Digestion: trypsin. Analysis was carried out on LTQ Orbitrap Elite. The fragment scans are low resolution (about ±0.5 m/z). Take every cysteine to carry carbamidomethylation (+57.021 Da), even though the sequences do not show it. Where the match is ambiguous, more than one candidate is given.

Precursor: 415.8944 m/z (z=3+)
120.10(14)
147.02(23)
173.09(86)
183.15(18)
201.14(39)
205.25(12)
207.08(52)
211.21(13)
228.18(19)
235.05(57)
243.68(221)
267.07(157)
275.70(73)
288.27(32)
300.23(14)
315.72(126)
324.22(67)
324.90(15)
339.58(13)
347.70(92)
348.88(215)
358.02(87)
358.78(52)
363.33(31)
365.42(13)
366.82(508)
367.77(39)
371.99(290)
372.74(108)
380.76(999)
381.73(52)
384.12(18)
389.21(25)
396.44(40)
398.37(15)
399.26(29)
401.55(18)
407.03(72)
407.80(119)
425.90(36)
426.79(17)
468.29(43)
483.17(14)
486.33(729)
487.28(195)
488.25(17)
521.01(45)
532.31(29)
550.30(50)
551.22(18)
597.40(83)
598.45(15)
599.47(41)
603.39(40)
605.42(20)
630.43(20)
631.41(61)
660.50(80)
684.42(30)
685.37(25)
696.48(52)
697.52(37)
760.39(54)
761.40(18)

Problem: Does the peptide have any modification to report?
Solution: No, there is none to report.

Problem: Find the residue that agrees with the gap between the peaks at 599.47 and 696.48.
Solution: Delta = 97.01; match: proline (P) (residue mass 97.05).

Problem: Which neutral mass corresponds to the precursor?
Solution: 1244.661 Da, the result of (m/z minus 1.00728) times 3.

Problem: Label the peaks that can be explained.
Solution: y2 +LR (288.27); y3 +T (389.21); y4 +P (486.33); y4^2 (243.68); y5 +L (599.47); y6 +P (696.48); y6^2 (348.88); y8^2 +PG (425.90); b6 (550.30); b6^2 (275.70); b7^2 +P (324.22); b8 +L (760.39); b8^2 (380.76); y4-H2O (468.29); b8-H2O^2 (371.99); b6-H2O^2 or b6-NH3^2 (267.07); y4 M+1 (487.28); b6 M+1 (551.22); b8 M+1 (761.40)

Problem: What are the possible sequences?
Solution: SGHNPGPLPTLR (confidence 99%)

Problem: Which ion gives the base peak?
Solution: m/z: 380.76 | Ion: b8^2 | Description: the first 8 residues (SGHNPGPL), charge 2+

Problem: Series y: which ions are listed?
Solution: y2, y3, y4, y5, y6 and y8.

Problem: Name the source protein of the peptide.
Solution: P27 protein (Tb11.0300, Q4FKH8), residues 230 to 241; it is shared, with other genes numbering 1.

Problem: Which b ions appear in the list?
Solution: b6, b7 and b8.